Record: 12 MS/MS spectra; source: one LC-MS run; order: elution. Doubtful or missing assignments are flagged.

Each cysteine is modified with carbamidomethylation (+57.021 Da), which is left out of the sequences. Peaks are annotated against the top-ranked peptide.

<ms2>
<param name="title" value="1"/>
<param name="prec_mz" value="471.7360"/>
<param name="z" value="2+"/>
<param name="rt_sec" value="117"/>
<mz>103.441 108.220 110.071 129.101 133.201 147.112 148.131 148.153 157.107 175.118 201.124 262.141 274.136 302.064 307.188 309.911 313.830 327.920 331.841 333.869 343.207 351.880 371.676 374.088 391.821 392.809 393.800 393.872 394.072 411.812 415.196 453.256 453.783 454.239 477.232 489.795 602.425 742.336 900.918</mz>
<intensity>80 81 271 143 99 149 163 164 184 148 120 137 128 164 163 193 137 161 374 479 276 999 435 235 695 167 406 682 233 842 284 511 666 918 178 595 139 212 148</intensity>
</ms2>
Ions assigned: y6²⁺ at 371.676; y7²⁺ at 415.196; Imm-H at 110.071; y4 at 477.232; y1 at 147.112; y1-H2O at 129.101; y2 at 262.141; b2 at 201.124
Top candidate: ISHQSQDK
Est. probability: 80%
Alternatives: n/a

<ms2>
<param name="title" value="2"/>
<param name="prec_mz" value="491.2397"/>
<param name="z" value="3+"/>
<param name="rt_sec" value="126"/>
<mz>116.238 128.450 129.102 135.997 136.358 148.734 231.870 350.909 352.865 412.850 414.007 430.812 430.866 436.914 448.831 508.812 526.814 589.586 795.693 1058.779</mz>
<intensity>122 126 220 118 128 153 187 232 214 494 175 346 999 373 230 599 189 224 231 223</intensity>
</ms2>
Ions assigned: nothing assigned
Top candidate: none found

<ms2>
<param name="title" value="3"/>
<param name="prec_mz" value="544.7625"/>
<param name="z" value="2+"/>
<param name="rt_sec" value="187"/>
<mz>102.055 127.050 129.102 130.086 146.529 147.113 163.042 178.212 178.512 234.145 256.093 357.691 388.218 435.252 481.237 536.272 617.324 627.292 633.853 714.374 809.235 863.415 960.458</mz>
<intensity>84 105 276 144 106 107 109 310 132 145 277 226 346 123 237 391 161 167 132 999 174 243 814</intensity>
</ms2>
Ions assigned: nothing assigned
Top candidate: no confident match

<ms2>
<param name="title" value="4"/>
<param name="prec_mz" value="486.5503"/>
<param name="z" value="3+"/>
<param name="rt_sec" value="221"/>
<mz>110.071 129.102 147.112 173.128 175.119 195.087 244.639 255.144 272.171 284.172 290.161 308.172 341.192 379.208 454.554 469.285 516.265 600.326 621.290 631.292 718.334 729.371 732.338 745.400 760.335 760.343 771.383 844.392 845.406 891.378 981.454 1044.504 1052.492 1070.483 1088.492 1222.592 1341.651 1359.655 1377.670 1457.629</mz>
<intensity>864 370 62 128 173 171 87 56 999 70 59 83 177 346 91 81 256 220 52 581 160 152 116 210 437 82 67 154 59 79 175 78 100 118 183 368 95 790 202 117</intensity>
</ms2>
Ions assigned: nothing assigned
Top candidate: no peptide assigned

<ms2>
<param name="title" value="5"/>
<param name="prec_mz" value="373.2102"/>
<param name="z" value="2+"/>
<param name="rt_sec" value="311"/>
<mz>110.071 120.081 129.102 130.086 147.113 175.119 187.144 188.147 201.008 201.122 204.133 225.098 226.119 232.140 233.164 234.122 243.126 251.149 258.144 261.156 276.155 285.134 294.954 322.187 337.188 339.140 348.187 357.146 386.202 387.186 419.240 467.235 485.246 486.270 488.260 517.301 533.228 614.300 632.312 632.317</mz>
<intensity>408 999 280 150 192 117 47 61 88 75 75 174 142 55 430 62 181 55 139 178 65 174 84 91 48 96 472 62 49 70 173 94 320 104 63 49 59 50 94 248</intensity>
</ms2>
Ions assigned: nothing assigned
Top candidate: unknown

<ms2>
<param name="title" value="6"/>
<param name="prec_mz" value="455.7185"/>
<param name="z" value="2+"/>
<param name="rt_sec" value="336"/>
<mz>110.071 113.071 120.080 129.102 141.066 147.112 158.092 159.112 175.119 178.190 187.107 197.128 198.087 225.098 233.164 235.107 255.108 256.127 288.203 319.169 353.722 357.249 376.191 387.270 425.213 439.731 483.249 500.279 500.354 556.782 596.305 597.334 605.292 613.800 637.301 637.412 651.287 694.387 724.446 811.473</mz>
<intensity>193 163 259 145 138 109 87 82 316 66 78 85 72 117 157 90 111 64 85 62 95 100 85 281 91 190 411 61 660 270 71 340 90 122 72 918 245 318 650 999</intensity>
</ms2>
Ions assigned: nothing assigned
Top candidate: unknown
Seems to contain ions of: VSSHLVLR (2+, m/z 455.78): y1 at 175.119; b2 at 187.107; y2 at 288.203; y3 at 387.270; y4 at 500.354; y5 at 637.412; y6 at 724.446; y7 at 811.473

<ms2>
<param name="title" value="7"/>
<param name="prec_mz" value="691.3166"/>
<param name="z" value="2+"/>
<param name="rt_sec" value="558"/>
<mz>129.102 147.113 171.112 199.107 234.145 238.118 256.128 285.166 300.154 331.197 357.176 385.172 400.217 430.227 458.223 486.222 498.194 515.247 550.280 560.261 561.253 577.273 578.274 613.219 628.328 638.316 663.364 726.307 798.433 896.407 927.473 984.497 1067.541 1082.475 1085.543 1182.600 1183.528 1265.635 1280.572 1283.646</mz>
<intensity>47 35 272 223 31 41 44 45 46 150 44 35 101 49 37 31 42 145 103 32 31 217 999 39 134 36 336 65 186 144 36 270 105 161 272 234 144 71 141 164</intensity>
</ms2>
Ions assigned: a2 at 171.112; b2 at 199.107; y8 at 1082.475; y9 at 1183.528; y10 at 1280.572; y1-H2O at 129.102; b3 at 300.154; y1 at 147.113
Top candidate: TPTEEKPYECK
Est. probability: 45%
Alternatives: n/a

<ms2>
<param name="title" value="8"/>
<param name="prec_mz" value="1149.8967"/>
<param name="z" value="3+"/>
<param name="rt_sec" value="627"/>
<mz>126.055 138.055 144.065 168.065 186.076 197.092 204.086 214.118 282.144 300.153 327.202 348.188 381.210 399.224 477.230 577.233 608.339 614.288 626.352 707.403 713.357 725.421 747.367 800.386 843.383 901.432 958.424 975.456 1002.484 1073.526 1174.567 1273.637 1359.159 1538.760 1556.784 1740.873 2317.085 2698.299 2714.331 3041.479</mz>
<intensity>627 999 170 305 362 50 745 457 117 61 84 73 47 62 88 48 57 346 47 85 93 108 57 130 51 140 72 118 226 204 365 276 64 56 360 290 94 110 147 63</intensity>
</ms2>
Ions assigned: nothing assigned
Top candidate: unassigned

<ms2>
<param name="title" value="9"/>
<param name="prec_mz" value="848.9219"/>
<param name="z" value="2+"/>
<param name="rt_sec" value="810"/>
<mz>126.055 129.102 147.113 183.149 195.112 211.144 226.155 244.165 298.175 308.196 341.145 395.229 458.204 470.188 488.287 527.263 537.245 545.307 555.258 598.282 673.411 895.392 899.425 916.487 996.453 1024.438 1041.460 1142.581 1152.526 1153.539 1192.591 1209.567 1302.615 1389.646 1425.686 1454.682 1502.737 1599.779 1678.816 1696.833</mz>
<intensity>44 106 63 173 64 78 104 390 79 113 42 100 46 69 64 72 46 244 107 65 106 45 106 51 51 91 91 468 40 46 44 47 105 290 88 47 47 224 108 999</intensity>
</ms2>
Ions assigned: nothing assigned
Top candidate: not identified

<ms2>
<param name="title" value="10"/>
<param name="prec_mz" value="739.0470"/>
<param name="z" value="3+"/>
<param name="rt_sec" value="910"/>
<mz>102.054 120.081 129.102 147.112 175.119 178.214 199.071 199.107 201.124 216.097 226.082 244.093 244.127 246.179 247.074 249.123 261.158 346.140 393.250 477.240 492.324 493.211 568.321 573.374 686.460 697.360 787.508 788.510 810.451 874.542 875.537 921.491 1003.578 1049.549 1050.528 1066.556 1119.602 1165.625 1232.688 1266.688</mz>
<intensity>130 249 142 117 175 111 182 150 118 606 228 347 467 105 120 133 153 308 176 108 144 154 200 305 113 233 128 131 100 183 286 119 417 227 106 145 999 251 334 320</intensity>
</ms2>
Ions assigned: nothing assigned
Top candidate: none found

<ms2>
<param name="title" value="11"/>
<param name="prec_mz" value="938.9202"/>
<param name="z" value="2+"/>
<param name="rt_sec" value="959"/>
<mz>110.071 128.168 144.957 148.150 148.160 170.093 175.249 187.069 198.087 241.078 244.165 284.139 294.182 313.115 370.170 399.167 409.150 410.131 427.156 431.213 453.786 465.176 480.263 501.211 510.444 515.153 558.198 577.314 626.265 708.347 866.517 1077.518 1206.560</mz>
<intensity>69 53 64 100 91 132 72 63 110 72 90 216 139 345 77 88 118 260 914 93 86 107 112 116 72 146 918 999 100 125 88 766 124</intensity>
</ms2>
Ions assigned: nothing assigned
Top candidate: unknown

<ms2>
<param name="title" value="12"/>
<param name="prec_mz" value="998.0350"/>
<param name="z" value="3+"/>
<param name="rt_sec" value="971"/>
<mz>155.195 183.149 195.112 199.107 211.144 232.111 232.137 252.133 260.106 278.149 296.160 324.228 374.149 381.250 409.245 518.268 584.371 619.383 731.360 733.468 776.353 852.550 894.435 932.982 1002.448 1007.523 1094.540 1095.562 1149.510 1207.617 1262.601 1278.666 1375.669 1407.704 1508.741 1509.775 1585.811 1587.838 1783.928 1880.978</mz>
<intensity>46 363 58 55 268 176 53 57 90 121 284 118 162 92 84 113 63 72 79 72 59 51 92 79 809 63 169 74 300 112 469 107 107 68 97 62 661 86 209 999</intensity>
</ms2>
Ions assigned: nothing assigned
Top candidate: none found

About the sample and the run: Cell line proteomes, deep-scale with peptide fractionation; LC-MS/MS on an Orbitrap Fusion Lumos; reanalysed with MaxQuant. Digestion: trypsin. For these measurements the instrument was Orbitrap Fusion Lumos.